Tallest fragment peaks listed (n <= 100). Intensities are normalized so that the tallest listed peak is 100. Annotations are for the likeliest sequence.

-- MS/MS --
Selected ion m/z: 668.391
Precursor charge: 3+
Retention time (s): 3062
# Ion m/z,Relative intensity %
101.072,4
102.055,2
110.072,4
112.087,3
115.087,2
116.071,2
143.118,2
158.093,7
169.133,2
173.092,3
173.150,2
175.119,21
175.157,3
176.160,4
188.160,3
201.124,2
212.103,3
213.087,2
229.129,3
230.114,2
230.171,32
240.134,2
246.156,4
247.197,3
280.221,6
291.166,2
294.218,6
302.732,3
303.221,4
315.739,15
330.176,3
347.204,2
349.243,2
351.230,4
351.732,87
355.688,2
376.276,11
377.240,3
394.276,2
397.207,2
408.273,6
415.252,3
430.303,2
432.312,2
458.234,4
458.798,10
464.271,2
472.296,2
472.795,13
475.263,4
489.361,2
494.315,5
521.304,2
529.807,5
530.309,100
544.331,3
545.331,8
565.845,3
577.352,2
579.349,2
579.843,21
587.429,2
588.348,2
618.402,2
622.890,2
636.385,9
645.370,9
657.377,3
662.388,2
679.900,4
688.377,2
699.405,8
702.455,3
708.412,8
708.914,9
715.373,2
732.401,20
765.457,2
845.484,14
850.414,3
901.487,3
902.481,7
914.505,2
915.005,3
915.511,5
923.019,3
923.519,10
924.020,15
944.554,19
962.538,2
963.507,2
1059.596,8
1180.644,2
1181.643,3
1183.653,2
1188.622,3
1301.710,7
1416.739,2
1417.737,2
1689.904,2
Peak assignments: 101.072 (immonium Q), 102.055 (immonium E), 112.087 (immonium R-NH3), 158.093 (y1-NH3), 173.092 (int(TA)), 175.119 (y1), 201.124 (int(LS)), 212.103 (int(QT-H2O)), 229.129 (y2-NH3), 230.114 (int(QT)), 230.171 (tag ion), 246.156 (y2), 294.218 (b1++), 330.176 (y3-NH3), 347.204 (y3), 351.732 (b2++), 408.273 (b3++), 458.234 (y4-NH3), 464.271 (y9-NH3++), 472.795 (b4++), 475.263 (y4), 521.304 (b5-H2O++), 530.309 (b5++), 579.843 (b6++), 587.429 (b1), 588.348 (y5), 636.385 (b7++), 645.370 (y6), 662.388 (precursor-H2O+++), 679.900 (b8++), 699.405 (b9-H2O++), 702.455 (b2), 708.412 (b9++), 708.914 (b9++ M+1), 715.373 (y7-NH3), 732.401 (y7), 845.484 (y8), 944.554 (y9), 1188.622 (y11), 1301.710 (y12), 1416.739 (y13), 1417.737 (y13 M+1)
Plausible peptides: {"[+229.1629]-K[+229.1629]DIEDVLSGIQTAR": "99%"}
Theoretical neutral mass: 2002.1464 Da | Bond coverage: 13 of 13 | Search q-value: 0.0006 | Source protein: Calcium uptake protein 2, mitochondrial (Micu2, Q8CD10) | Residues: 127-140 | Protein's organism: Mus musculus | Observed mass: 2002.151 Da

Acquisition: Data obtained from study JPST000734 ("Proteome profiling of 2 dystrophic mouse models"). The sample under study is from Mus musculus. Recorded for this sample: strain: C57BL/6 background; material: tibialis anterior muscle; health: mixed: healthy and Duchenne muscular dystrophy models; time: 16 weeks of age; multiplexed genotypes: wild type, mdx, mdx52 (3 mice each); fraction: IEF fraction 53. Peptides were produced with trypsin as the protease. Which instrument and fragmentation? Q Exactive and HCD.